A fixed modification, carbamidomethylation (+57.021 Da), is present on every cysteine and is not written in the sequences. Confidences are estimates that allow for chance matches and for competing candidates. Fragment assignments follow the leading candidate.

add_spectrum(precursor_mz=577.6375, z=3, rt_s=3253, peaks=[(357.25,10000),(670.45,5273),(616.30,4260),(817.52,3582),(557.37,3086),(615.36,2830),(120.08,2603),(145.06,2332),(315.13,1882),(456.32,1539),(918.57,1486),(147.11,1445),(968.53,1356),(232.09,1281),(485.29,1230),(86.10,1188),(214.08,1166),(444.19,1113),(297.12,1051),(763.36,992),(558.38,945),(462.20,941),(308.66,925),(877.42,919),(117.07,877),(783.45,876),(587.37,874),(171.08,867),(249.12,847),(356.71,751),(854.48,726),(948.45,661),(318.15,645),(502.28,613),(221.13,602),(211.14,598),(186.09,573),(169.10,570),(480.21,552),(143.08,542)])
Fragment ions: y5 616.30, y5++ 308.66, y6 763.36, y7 877.42, y8 948.45, b4 502.28, b5 615.36, b6++ 356.71, b7 783.45, b8 854.48, b9 968.53, a5 587.37, Imm-L/I 86.10, Imm-F 120.08
Shortlist:
* RFPTLPAANFPNTER: firm
Elemental formula: C78H119N23O22; Monoisotopic mass: 1729.8900 Da; Mass error: +0.4 ppm; Bonds covered: 7 of 14; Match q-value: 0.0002; Observed mass: 1729.891 Da

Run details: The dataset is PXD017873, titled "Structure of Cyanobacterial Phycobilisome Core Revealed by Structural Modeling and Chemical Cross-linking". The origin of the sample is Synechocystis sp. PCC 6803 substr. GT-S. Experimental condition: treatment: BS3 chemical cross-linking. Protease used: trypsin. The instrument in this experiment was Q Exactive HF.